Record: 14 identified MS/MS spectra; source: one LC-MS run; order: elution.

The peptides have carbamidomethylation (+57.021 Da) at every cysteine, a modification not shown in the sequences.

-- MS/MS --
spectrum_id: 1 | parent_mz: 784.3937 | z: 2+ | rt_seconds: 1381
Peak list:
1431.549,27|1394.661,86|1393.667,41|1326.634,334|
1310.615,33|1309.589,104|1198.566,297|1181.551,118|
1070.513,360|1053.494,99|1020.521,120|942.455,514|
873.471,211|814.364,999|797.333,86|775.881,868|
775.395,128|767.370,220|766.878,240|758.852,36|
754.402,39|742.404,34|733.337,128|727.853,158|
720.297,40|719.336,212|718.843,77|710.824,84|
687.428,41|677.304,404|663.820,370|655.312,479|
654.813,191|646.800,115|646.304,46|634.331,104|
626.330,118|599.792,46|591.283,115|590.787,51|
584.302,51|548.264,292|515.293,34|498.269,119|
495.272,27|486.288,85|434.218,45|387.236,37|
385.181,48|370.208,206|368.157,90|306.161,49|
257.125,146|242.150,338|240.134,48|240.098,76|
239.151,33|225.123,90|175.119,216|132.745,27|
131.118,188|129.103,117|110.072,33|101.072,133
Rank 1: LQQQQKHENQMR
Confidence in the match: confident, 99%
Elemental formula: C63H106N24O21S
Fragment annotation: 175.119 y1, 306.161 y2, 434.218 y3, 548.264 y4, 677.304 y5, 814.364 y6, 942.455 y7, 1070.513 y8, 1198.566 y9, 599.792 y9^2+, 1326.634 y10, 663.820 y10^2+, 727.853 y11^2+, 242.150 b2, 370.208 b3, 498.269 b4, 626.330 b5, 1020.521 b8, 1393.667 b11, 797.333 y6-NH3, 1053.494 y8-NH3, 1181.551 y9-NH3, 590.787 y9-H2O^2+, 591.283 y9-NH3^2+, 654.813 y10-H2O^2+, 655.312 y10-NH3^2+, 718.843 y11-H2O^2+, 719.336 y11-NH3^2+, 225.123 b2-NH3, 873.471 b7-H2O, 775.395 precursor-H2O^2+, 775.881 precursor-NH3^2+, 257.125 int QQ, 385.181 int QQQ, 101.072 imm. Q, 110.072 imm. H

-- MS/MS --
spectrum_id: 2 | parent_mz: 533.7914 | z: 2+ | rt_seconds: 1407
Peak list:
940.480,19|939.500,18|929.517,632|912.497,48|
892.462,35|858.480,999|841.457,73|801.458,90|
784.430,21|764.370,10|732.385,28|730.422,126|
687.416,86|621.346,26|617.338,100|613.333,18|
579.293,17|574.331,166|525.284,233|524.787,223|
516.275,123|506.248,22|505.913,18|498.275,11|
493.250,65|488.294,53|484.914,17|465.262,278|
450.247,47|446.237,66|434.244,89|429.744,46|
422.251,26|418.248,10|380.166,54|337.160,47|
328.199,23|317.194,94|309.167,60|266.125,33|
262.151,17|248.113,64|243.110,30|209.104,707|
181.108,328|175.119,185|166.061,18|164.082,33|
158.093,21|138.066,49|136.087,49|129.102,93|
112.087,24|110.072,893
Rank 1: HAGNIKEAAR
Confidence in the match: confident, 99%
Elemental formula: C44H75N17O14
Fragment annotation: 175.119 y1, 317.194 y3, 446.237 y4, 574.331 y5, 687.416 y6, 801.458 y7, 858.480 y8, 429.744 y8^2+, 929.517 y9, 465.262 y9^2+, 209.104 b2, 266.125 b3, 380.166 b4, 493.250 b5, 621.346 b6, 892.462 b9, 158.093 y1-NH3, 784.430 y7-NH3, 841.457 y8-NH3, 912.497 y9-NH3, 248.113 b3-H2O, 732.385 b7-H2O, 181.108 a2, 524.787 precursor-H2O^2+, 525.284 precursor-NH3^2+, 243.110 int AGN, 110.072 imm. H, 112.087 imm. R-NH3

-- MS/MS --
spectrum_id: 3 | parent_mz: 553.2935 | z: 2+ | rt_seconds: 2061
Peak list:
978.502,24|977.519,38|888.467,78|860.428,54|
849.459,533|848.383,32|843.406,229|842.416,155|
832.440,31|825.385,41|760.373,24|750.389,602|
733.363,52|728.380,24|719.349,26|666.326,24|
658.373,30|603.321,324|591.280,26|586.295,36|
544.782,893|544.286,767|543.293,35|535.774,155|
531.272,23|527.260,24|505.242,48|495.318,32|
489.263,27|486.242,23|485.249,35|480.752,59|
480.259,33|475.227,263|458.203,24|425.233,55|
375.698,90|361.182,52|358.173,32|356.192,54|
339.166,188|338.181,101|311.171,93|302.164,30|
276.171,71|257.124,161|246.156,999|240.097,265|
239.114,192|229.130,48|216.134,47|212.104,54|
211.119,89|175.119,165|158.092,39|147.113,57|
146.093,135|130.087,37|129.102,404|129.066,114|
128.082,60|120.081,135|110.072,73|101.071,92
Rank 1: QQVFKNDAR
Confidence in the match: confident, 99%
Elemental formula: C47H76N16O15
Fragment annotation: 175.119 y1, 246.156 y2, 361.182 y3, 475.227 y4, 603.321 y5, 302.164 y5^2+, 750.389 y6, 375.698 y6^2+, 849.459 y7, 425.233 y7^2+, 977.519 y8, 489.263 y8^2+, 257.124 b2, 356.192 b3, 860.428 b7, 158.092 y1-NH3, 458.203 y4-NH3, 586.295 y5-NH3, 733.363 y6-NH3, 480.259 y8-H2O^2+, 480.752 y8-NH3^2+, 239.114 b2-H2O, 240.097 b2-NH3, 338.181 b3-H2O, 339.166 b3-NH3, 485.249 b4-H2O, 842.416 b7-H2O, 843.406 b7-NH3, 101.071 a1, 229.130 a2, 544.286 precursor-H2O^2+, 544.782 precursor-NH3^2+, 276.171 int FK, 358.173 int KND, 505.242 int FKND, 120.081 imm. F

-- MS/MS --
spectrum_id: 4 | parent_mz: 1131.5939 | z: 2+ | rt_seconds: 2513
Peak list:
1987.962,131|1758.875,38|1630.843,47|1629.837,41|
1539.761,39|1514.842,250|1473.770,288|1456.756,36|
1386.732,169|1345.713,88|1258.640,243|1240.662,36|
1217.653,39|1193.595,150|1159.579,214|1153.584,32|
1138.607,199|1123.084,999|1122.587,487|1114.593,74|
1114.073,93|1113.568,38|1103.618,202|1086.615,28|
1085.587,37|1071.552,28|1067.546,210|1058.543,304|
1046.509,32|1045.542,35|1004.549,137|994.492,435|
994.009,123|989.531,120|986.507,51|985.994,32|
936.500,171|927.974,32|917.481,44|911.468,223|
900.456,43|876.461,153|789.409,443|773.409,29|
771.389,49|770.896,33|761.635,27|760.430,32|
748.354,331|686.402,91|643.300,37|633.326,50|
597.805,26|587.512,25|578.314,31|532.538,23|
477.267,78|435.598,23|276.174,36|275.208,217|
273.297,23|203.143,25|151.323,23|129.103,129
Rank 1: FKDLEDKKVNQQPNTSDKK
Confidence in the match: fairly confident, 95%
Elemental formula: C97H160N28O34
Fragment annotation: 275.208 y2, 477.267 y4, 578.314 y5, 789.409 y7, 917.481 y8, 1045.542 y9, 1159.579 y10, 1258.640 y11, 1386.732 y12, 1514.842 y13, 1629.837 y14, 1758.875 y15, 936.500 y16^2+, 994.009 y17^2+, 276.174 b2, 633.326 b5, 748.354 b6, 876.461 b7, 1004.549 b8, 1103.618 b9, 1217.653 b10, 1345.713 b11, 1473.770 b12, 1987.962 b17, 994.492 b17^2+, 1058.543 b18^2+, 129.103 y1-H2O, 771.389 y7-H2O, 900.456 y8-NH3, 1085.587 b9-H2O, 1456.756 b12-NH3, 927.974 b16-H2O^2+, 985.994 b17-NH3^2+, 1122.587 precursor-H2O^2+, 1123.084 precursor-NH3^2+, 1630.843 y14 13C

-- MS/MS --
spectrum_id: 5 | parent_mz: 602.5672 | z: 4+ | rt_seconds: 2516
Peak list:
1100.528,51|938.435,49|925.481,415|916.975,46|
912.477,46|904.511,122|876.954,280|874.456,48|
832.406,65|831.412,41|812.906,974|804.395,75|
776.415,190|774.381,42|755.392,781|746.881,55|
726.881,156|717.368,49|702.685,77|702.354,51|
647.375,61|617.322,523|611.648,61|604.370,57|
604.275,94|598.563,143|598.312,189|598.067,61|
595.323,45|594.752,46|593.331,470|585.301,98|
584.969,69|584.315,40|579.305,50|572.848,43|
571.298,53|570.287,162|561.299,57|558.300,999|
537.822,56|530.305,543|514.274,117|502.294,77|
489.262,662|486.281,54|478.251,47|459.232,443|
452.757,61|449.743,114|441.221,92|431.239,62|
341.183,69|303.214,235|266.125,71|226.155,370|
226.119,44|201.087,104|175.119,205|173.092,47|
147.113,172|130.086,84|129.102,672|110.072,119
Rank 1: RGGSTVPKDGPVRPQNAEEEKR
Confidence in the match: fairly confident, 90%
Elemental formula: C99H167N35O35
Fragment annotation: 175.119 y1, 303.214 y2, 561.299 y4, 1100.528 y9, 726.881 y12^2+, 755.392 y13^2+, 812.906 y14^2+, 876.954 y15^2+, 584.969 y15^3+, 925.481 y16^2+, 617.322 y16^3+, 459.232 b5, 558.300 b6, 449.743 b9^2+, 478.251 b10^2+, 702.354 b20^3+, 746.881 y13-NH3^2+, 804.395 y14-NH3^2+, 441.221 b5-H2O, 431.239 a5, 530.305 a6, 598.067 precursor-H2O^4+, 598.312 precursor-NH3^4+, 173.092 int AE-CO, 201.087 int AE, 226.119 int PQ, 226.155 int PK, 341.183 int PKD, 585.301 y15^3+ 13C, 598.563 precursor-NH3^4+ 13C, 702.685 b20^3+ 13C

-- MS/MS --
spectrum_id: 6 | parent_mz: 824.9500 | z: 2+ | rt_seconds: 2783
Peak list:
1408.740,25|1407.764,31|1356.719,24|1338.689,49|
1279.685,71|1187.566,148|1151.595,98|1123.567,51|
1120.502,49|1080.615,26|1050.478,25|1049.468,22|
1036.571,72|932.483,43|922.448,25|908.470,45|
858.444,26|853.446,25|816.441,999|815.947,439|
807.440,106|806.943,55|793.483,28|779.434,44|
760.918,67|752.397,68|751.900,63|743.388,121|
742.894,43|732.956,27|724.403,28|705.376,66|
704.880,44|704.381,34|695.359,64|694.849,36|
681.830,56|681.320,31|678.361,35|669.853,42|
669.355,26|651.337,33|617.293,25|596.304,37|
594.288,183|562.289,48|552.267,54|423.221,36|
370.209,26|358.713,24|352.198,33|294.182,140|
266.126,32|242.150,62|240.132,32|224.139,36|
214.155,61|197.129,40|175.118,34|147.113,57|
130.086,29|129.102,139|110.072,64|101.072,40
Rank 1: QLQKDKEKVEEFK
Confidence in the match: confident, 99%
Elemental formula: C73H121N19O24
Fragment annotation: 147.113 y1, 294.182 y2, 423.221 y3, 552.267 y4, 651.337 y5, 779.434 y6, 908.470 y7, 1036.571 y8, 1151.595 y9, 1279.685 y10, 1407.764 y11, 704.381 y11^2+, 760.918 y12^2+, 242.150 b2, 370.209 b3, 678.361 b11^2+, 751.900 b12^2+, 129.102 y1-H2O, 130.086 y1-NH3, 752.397 y12-NH3^2+, 224.139 b2-H2O, 352.198 b3-H2O, 596.304 b5-NH3, 724.403 b6-NH3, 853.446 b7-NH3, 1080.615 b9-NH3, 1338.689 b11-NH3, 669.355 b11-H2O^2+, 669.853 b11-NH3^2+, 742.894 b12-H2O^2+, 743.388 b12-NH3^2+, 101.072 a1, 214.155 a2, 815.947 precursor-H2O^2+, 816.441 precursor-NH3^2+, 704.880 y11^2+ 13C, 705.376 y11^2+ 13C2

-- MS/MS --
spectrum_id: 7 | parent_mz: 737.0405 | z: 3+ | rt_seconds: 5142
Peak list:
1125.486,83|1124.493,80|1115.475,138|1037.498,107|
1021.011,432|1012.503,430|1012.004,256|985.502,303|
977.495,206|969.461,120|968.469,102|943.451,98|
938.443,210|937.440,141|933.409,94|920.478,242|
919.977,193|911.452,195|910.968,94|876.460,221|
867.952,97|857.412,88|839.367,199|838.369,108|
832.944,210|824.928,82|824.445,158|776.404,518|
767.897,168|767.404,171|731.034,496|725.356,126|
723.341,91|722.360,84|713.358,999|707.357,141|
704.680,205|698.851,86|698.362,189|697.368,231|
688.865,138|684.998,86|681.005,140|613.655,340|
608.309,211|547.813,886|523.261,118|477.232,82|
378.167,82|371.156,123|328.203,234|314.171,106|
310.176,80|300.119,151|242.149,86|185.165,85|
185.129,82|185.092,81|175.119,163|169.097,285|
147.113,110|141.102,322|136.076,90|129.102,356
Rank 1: APSDSSLGTPSDGRPELRGPGR
Confidence in the match: fairly confident, 90%
Elemental formula: C90H149N31O34
Fragment annotation: 175.119 y1, 328.203 y6^2+, 547.813 y10^2+, 697.368 y13^2+, 776.404 y15^2+, 832.944 y16^2+, 876.460 y17^2+, 919.977 y18^2+, 977.495 y19^2+, 1021.011 y20^2+, 681.005 y20^3+, 713.358 y21^3+, 169.097 b2, 371.156 b4, 1115.475 b12, 767.897 y15-NH3^2+, 867.952 y17-NH3^2+, 910.968 y18-H2O^2+, 1012.004 y20-H2O^2+, 141.102 a2, 731.034 precursor-H2O^3+, 185.092 int PS, 300.119 int PSD, 920.478 y18^2+ 13C, 1012.503 y20-H2O^2+ 13C

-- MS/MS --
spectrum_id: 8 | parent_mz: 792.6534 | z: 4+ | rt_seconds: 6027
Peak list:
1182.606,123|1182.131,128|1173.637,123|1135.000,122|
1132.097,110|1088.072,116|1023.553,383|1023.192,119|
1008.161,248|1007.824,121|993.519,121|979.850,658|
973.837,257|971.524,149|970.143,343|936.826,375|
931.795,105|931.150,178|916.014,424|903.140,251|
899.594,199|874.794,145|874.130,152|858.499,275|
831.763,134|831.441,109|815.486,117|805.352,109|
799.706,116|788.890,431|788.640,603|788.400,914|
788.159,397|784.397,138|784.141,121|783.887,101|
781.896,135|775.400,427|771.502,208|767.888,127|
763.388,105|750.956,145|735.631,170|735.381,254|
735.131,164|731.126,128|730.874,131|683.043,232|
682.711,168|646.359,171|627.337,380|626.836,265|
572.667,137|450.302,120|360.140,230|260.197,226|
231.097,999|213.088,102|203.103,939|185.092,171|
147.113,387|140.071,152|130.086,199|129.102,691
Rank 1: TEETSKETSESQDSEKENTKKDLLGIIK
Confidence in the match: confident, 99%
Elemental formula: C131H223N35O55
Fragment annotation: 147.113 y1, 260.197 y2, 771.502 y7, 899.594 y8, 450.302 y8^2+, 858.499 y15^2+, 572.667 y15^3+, 916.014 y16^2+, 1023.553 y18^2+, 682.711 y18^3+, 1088.072 y19^2+, 1182.131 y21^2+, 788.400 y21^3+, 831.441 y22^3+, 874.130 y23^3+, 903.140 y24^3+, 936.826 y25^3+, 979.850 y26^3+, 735.131 y26^4+, 231.097 b2, 360.140 b3, 805.352 b7, 1135.000 b20^2+, 799.706 b21^3+, 970.143 b26^3+, 1007.824 b27^3+, 129.102 y1-H2O, 130.086 y1-NH3, 971.524 y17-NH3^2+, 213.088 b2-H2O, 203.103 a2, 788.159 precursor-H2O^4+, 683.043 y18^3+ 13C, 735.381 y26^4+ 13C, 735.631 y26^4+ 13C2, 1008.161 b27^3+ 13C

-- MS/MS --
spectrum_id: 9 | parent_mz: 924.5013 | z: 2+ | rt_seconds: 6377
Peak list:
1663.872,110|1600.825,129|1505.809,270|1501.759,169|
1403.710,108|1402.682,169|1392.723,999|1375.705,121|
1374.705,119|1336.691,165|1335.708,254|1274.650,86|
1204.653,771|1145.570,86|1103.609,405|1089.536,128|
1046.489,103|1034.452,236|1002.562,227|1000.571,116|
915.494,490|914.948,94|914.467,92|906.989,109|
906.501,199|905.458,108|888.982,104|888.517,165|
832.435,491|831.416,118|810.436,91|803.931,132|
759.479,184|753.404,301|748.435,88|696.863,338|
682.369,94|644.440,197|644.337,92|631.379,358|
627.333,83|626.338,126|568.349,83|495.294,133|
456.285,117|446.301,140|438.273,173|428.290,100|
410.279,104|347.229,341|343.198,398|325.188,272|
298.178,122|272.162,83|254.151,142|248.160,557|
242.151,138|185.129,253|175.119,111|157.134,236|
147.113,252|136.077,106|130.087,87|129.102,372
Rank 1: ALGTLGMTTNEKGQVVTK
Confidence in the match: confident, 99%
Elemental formula: C78H138N22O27S
Fragment annotation: 147.113 y1, 248.160 y2, 347.229 y3, 446.301 y4, 631.379 y6, 759.479 y7, 888.517 y8, 1002.562 y9, 1103.609 y10, 1204.653 y11, 1335.708 y12, 1392.723 y13, 696.863 y13^2+, 1505.809 y14, 753.404 y14^2+, 803.931 y15^2+, 1663.872 y16, 832.435 y16^2+, 888.982 y17^2+, 185.129 b2, 242.151 b3, 343.198 b4, 456.285 b5, 644.337 b7, 1089.536 b11, 1274.650 b13, 1402.682 b14, 1501.759 b15, 1600.825 b16, 129.102 y1-H2O, 130.087 y1-NH3, 428.290 y4-H2O, 1374.705 y13-H2O, 1375.705 y13-NH3, 325.188 b4-H2O, 438.273 b5-H2O, 495.294 b6-H2O, 626.338 b7-H2O, 157.134 a2, 915.494 precursor-H2O^2+, 254.151 int LGT-H2O, 272.162 int LGT

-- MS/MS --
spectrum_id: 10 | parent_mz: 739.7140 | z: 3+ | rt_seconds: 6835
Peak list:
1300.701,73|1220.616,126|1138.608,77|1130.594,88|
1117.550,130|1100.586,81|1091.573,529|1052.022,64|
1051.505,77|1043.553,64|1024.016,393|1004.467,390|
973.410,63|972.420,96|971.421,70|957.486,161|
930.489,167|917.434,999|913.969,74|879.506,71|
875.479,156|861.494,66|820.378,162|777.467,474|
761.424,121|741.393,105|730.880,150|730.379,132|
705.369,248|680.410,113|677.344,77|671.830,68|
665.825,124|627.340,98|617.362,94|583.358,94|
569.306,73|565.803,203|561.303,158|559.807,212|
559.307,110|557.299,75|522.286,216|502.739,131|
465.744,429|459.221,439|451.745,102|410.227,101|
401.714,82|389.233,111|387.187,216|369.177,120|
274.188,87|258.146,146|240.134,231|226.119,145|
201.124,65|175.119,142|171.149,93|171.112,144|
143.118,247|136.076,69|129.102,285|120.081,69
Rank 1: AVPGPRAPEPQLSPGSDASEVR
Confidence in the match: fairly confident, 90%
Elemental formula: C94H153N29O33
Fragment annotation: 175.119 y1, 274.188 y2, 561.303 y5, 820.378 y8, 917.434 y9, 459.221 y9^2+, 1004.467 y10, 502.739 y10^2+, 1117.550 y11, 671.830 y13^2+, 1024.016 y20^2+, 171.112 b2, 875.479 b9, 1100.586 b11, 1300.701 b13, 143.118 a2, 387.187 int ASEV

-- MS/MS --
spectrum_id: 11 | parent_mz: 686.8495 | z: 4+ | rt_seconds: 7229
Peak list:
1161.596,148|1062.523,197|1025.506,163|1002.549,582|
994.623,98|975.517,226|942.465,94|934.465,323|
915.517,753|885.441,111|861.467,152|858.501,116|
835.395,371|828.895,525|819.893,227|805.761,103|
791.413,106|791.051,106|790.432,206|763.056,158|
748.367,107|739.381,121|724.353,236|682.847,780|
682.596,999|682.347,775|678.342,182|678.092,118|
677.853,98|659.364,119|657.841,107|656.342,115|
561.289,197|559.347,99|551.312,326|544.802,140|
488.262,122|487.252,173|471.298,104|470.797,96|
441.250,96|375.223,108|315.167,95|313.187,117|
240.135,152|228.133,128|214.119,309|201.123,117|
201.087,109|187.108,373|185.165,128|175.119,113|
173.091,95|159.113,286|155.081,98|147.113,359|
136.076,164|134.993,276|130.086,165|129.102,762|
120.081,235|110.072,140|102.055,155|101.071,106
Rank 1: EAEKAAQTAERLDQDINATKADVEK
Confidence in the match: fairly confident, 90%
Elemental formula: C113H190N34O45
Fragment annotation: 147.113 y1, 375.223 y3, 561.289 y5, 790.432 y7, 861.467 y8, 975.517 y9, 488.262 y9^2+, 544.802 y10^2+, 739.381 y20^3+, 763.056 y21^3+, 805.761 y22^3+, 201.087 b2, 828.895 b15^2+, 885.441 b16^2+, 942.465 b17^2+, 129.102 y1-H2O, 130.086 y1-NH3, 657.841 y12-NH3^2+, 819.893 b15-H2O^2+, 102.055 a1, 173.091 a2, 682.347 precursor-H2O^4+, 682.596 precursor-NH3^4+, 315.167 int KAD, 101.071 imm. Q, 682.847 precursor-NH3^4+ 13C

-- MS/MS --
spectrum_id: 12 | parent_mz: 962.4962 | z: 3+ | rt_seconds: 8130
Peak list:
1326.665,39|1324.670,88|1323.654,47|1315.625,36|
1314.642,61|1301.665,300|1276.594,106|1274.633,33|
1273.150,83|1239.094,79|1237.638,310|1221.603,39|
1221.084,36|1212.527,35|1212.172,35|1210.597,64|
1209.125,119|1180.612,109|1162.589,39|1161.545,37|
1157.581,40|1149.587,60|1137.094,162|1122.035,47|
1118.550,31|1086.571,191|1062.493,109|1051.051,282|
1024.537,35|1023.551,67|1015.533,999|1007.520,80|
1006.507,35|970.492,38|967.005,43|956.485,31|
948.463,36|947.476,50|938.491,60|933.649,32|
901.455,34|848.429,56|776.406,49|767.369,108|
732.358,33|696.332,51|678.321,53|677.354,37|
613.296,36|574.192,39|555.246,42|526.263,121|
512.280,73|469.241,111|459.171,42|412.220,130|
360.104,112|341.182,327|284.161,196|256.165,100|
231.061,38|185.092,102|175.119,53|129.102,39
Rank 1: (+42.01)-AAVGAGGSTAAPGPGAVSAGALEPGTASAAHRR
Confidence in the match: fairly confident, 90%
Elemental formula: C120H197N41O42
Fragment annotation: 175.119 y1, 1023.551 y10, 512.280 y10^2+, 776.406 y16^2+, 938.491 y20^2+, 967.005 y21^2+, 1015.533 y22^2+, 1051.051 y23^2+, 1086.571 y24^2+, 1137.094 y25^2+, 1180.612 y26^2+, 1209.125 y27^2+, 1237.638 y28^2+, 1273.150 y29^2+, 1301.665 y30^2+, 185.092 b2, 284.161 b3, 341.182 b4, 412.220 b5, 469.241 b6, 526.263 b7, 613.296 b8, 696.332 b9-H2O, 767.369 b10-H2O, 256.165 a3, 956.485 precursor-H2O^3+

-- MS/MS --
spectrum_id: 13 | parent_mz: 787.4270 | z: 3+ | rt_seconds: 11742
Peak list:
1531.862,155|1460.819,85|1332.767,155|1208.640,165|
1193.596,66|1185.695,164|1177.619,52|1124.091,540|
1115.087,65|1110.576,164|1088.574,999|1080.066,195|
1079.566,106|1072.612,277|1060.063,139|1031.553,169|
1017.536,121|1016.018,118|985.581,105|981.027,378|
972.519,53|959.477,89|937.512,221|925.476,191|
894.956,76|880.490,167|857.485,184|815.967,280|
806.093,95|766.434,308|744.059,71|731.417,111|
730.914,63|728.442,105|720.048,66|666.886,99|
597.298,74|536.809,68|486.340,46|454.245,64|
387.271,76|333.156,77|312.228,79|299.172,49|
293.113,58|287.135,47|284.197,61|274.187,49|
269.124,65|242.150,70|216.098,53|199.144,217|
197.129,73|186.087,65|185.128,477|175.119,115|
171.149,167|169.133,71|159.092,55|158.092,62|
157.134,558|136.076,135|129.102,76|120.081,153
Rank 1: IAGGTSNEVAQFLSKENQVIVR
Confidence in the match: confident, 99%
Elemental formula: C102H170N30O34
Fragment annotation: 175.119 y1, 274.187 y2, 387.271 y3, 486.340 y4, 728.442 y6, 857.485 y7, 985.581 y8, 1072.612 y9, 536.809 y9^2+, 1185.695 y10, 1332.767 y11, 666.886 y11^2+, 1460.819 y12, 730.914 y12^2+, 1531.862 y13, 766.434 y13^2+, 815.967 y14^2+, 880.490 y15^2+, 937.512 y16^2+, 981.027 y17^2+, 1031.553 y18^2+, 1060.063 y19^2+, 1088.574 y20^2+, 1124.091 y21^2+, 185.128 b2, 242.150 b3, 299.172 b4, 158.092 y1-NH3, 972.519 y17-NH3^2+, 1079.566 y20-H2O^2+, 1080.066 y20-NH3^2+, 1115.087 y21-H2O^2+, 157.134 a2, 186.087 int AGG, 216.098 int GGT, 287.135 int AGGT, 312.228 int VIV, 120.081 imm. F, 731.417 y12^2+ 13C

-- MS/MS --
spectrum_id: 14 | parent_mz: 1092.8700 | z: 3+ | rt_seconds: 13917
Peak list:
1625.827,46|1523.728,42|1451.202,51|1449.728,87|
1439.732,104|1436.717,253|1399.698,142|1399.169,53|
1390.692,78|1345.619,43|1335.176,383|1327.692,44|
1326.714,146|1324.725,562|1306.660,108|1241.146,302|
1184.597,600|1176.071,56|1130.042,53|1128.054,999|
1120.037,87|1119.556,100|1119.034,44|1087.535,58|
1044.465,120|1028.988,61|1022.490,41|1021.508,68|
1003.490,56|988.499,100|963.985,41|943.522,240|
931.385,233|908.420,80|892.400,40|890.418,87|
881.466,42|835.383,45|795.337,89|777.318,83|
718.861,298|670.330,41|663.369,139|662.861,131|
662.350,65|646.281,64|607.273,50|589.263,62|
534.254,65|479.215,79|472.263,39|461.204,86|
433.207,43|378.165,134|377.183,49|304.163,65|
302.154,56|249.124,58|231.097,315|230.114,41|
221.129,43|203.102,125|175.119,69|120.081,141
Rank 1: TEFTQGMILPTMNGESVDPVGQPALKTEER as its M+1 isotope
Confidence in the match: fairly confident, 90%
Elemental formula: C140H227N37O49S2
Fragment annotation: 175.119 y1, 304.163 y2, 433.207 y3, 534.254 y4, 662.350 y5, 943.522 y8, 472.263 y8^2+, 1324.725 y12, 662.861 y12^2+, 1439.732 y13, 1625.827 y15, 1028.988 y19^2+, 1128.054 y21^2+, 1184.597 y22^2+, 1241.146 y23^2+, 1306.660 y24^2+, 1335.176 y25^2+, 1449.728 y27^2+, 231.097 b2, 378.165 b3, 479.215 b4, 607.273 b5, 795.337 b7, 908.420 b8, 1021.508 b9, 1119.034 y21-H2O^2+, 1119.556 y21-NH3^2+, 1176.071 y22-NH3^2+, 1390.692 y26-NH3^2+, 461.204 b4-H2O, 589.263 b5-H2O, 646.281 b6-H2O, 777.318 b7-H2O, 890.418 b8-H2O, 1003.490 b9-H2O, 203.102 a2, 221.129 int FT-CO, 230.114 int TQ, 249.124 int FT, 302.154 int GMI, 377.183 int FTQ, 120.081 imm. F, 663.369 y12^2+ 13C

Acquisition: The analysed material came from Homo sapiens. Recorded for this sample: strain: HCC1937; material: cells; extract: HLA class I bound peptides (immunoprecipitation); method: Q Exactive. Fragmentation = HCD.